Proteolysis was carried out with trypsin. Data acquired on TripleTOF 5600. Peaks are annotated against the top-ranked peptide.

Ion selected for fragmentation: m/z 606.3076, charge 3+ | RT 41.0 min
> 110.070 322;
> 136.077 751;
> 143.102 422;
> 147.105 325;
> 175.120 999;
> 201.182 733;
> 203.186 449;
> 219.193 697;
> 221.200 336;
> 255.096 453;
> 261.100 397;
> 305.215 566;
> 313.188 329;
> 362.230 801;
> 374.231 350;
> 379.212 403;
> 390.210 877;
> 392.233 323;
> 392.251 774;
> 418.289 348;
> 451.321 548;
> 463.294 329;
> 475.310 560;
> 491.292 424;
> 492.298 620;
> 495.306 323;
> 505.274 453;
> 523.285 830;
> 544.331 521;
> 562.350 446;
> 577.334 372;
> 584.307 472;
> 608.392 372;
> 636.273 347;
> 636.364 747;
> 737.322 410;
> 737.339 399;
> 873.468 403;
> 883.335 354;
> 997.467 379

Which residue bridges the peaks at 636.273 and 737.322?
Gap: 101.049 | Match: threonine (T) | Residue mass: 101.048

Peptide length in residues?
Peptide length = 13 residues.

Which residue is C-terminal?
Arginine (R)

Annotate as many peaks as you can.
175.120 (y1), 390.210 (y3), 636.273 (y5), 737.322 (y6), 997.467 (y8), 392.251 (b1), 523.285 (b2), 636.364 (b3), 505.274 (b2-H2O), 305.215 (tag ion)

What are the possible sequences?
{"(itraq8)-SMIPSFITMDQSR": "very likely"}

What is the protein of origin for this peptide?
Gamma-tubulin complex component (TUBGCP3, A0ABI7YA20), residues 469 to 481.